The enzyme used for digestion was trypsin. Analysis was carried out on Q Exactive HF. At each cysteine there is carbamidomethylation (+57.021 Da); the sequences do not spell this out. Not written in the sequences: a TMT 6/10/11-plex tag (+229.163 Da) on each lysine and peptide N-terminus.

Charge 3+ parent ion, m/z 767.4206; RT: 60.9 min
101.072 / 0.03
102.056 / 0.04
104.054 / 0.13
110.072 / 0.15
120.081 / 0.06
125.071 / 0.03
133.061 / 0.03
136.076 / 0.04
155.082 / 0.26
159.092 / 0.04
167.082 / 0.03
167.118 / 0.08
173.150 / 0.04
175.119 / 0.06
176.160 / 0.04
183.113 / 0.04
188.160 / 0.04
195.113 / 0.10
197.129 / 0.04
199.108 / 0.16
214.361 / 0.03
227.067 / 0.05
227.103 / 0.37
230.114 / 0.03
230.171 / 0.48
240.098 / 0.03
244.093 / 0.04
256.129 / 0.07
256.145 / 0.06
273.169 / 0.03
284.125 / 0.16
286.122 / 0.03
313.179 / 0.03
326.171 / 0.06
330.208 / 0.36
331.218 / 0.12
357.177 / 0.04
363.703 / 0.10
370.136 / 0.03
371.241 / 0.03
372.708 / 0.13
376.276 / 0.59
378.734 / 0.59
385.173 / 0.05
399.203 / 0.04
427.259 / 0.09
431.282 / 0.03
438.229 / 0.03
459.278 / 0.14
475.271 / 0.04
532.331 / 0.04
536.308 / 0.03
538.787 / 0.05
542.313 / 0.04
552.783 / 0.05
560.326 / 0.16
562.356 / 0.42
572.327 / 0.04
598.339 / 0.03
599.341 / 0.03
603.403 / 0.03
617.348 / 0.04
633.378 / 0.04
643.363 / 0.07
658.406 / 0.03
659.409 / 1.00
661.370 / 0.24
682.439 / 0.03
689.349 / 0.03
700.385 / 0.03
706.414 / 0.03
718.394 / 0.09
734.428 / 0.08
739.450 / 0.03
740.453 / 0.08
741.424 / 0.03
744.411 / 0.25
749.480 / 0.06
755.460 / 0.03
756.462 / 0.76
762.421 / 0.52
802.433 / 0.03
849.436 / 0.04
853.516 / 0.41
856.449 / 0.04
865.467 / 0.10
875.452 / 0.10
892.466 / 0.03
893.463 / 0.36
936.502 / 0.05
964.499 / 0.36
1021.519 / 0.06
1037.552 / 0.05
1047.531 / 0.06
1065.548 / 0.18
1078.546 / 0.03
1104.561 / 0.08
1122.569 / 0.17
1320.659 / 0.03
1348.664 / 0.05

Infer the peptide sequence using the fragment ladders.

For precursor m/z 767.4206 and charge 3+: neutral mass 2299.240 Da.

Series: y; read from: C-terminus; start: water plus a proton (19.018):
y1 376.276: +357.258 = K(+229.16)
y2 562.356: +186.080 = W
y3 659.409: +97.053 = P
y4 756.462: +97.053 = P
y5 853.516: +97.054 = P
Interval from the last y ion to the full peptide (MH+): 1446.73 = a stretch of undetermined residues

b ladder as read from the N-terminus, with a proton (1.007) as the base:
b1 331.218: +330.211 = T with the terminal +229.16
b2 459.278: +128.060 = Q
b3 560.326: +101.048 = T
b4 661.370: +101.044 = T
b5 762.421: +101.051 = T
b6 893.463: +131.042 = M
b7 964.499: +71.036 = A
b8 1065.548: +101.049 = T
b9 1122.569: +57.021 = G
b11 1348.664: +226.095 = a gap that may be E + P (this step gives no order)

From b 1348.664, y 853.516 and the neutral mass: 99.07 = V

These singly charged ions give only part of the sequence: TQTTTMATG<gap 226.095>VPPPWK.

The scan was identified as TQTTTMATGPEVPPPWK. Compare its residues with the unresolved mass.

- PE: calculated 226.095, observed 226.095
The peptide's calculated mass is 2299.229 Da.

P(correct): 99%
Labelled peaks:
101.072: imm(Q)
102.056: imm(E)
104.054: imm(M)
155.082: int GP
159.092: imm(W)
167.118: int PP-CO
195.113: int PP
197.129: int VP
199.108: int PE-CO
227.103: int PE
230.114: int QT
230.171: tag ion
256.129: int TGP
273.169: y(2)-NH3++
284.125: int GPE
326.171: int PEV
330.208: y(3)++
331.218: b(1)
376.276: y(1)
378.734: y(4)++
385.173: int TGPE
427.259: y(5)++
431.282: a(2)
459.278: b(2)
532.331: a(3)
542.313: b(3)-H2O
560.326: b(3)
562.356: y(2)
633.378: a(4)
643.363: b(4)-H2O
659.409: y(3)
661.370: b(4)
734.428: a(5)
744.411: b(5)-H2O
756.462: y(4)
762.421: b(5)
853.516: y(5)
865.467: a(6)
875.452: b(6)-H2O
893.463: b(6)
936.502: a(7)
964.499: b(7)
1037.552: a(8)
1047.531: b(8)-H2O
1065.548: b(8)
1104.561: b(9)-H2O
1122.569: b(9)
1348.664: b(11)